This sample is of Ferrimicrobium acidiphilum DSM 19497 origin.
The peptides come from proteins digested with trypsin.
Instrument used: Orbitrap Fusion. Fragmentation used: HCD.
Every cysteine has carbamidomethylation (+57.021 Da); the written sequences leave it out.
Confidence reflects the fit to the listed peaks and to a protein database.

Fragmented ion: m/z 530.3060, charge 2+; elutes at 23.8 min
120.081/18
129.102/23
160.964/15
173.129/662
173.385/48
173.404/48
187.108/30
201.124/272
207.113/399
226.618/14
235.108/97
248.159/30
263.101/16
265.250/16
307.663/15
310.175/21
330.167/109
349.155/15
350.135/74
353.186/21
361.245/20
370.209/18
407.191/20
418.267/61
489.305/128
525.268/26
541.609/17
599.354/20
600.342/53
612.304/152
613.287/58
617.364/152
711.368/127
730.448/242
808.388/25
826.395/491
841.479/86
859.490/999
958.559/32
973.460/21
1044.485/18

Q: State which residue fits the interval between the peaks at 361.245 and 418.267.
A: The difference is 57.022, which corresponds to glycine (G), residue mass 57.021.

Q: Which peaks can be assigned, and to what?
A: 248.16 = y2 | 361.25 = y3 | 418.27 = y4 | 489.31 = y5 | 617.36 = y6 | 730.45 = y7 | 859.49 = y8 | 958.56 = y9 | 201.12 = b2 | 330.17 = b3 | 129.10 = y1-H2O | 599.35 = y6-H2O | 600.34 = y6-NH3 | 841.48 = y8-H2O | 173.13 = a2 | 370.21 = int(IQAG)

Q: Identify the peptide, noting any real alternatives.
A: TVEIQAGLTK
Certainty: 99%

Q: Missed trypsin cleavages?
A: None were missed.

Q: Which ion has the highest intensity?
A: For m/z 859.490, the assignment is y8: the last 8 residues (EIQAGLTK), charge 1+.

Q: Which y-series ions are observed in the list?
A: y2, y3, y4, y5, y6, y7, y8 and y9.

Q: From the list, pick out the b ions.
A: b2 and b3.